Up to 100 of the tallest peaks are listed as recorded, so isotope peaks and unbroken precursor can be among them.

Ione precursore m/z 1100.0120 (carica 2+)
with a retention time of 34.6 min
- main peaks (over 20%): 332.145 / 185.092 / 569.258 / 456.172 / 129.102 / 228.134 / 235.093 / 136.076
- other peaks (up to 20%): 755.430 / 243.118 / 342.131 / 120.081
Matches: {"EIPDENIVNIINIDDC[Carbamidomethyl]PSE": 0.60}
Fragment matches: 332.15 -> y3; 569.26 -> int(PDENI); 456.17 -> int(PDEN); 235.09 -> y2; 342.13 -> int(PDE)

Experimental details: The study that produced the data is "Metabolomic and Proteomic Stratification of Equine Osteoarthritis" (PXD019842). The sample originates from Equus caballus. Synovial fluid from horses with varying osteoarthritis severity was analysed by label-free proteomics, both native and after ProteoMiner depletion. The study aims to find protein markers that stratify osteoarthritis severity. Sample conditions: material: synovial fluid; extract: ProteoMiner depleted. Protein cleavage by trypsin. The peptides were measured on Q Exactive.